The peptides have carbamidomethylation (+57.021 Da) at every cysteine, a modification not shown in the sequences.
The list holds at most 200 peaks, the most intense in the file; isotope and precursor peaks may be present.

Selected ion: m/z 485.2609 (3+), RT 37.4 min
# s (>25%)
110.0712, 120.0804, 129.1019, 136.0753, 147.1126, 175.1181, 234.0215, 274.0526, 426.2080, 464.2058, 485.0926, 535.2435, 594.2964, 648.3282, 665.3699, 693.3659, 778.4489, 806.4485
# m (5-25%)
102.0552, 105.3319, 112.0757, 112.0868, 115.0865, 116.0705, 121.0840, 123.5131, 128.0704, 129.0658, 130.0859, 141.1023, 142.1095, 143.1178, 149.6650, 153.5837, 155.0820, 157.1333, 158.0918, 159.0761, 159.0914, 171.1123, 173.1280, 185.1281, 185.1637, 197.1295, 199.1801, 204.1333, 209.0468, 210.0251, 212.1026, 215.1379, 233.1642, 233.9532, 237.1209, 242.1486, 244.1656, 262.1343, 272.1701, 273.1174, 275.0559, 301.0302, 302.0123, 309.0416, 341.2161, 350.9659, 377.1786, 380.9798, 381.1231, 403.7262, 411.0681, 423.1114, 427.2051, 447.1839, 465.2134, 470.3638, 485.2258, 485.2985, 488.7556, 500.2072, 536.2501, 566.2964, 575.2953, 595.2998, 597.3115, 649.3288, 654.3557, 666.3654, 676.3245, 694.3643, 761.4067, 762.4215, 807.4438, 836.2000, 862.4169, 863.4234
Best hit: RPGDPAVLIASSDR, high
Elemental formula: C61H104N20O21; Calculated monoisotopic mass: 1452.7685 Da; Matched intensity: 39%; Protein's organism: Nitrospira moscoviensis; Residues the ladder does not order: R1-D4, S12-D13
Ions assigned:
ion	m/z
y5	535.24
y1	175.12
b6	594.30
b4	426.21
b7	693.37
y4	464.21
y6	648.33
a7	665.37
b8	806.45
a8	778.45
y7	761.41
b7 13C	694.36
y6 13C	649.33
y5 13C	536.25
immonium R-NH3	112.09
y1-NH3	158.09
y3	377.18
y4-NH3	447.18
b8++	403.73
b5++	262.13
y4 13C	465.21
b6 13C	595.30
y2-NH3	273.12

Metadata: Sampled organism(s): Nitrospira moscoviensis. Recorded for this sample: run type: fraction series; strain: M-1; genome: NZ_CP011801.1; material: cells; medium: NOB mineral salts medium with nitrite; setting: membrane bioreactor, steady state; extract: soluble protein fraction, high pH reversed-phase fractionated; fraction: high pH fraction 3. Protease: trypsin. The mass spectrometer was Q Exactive.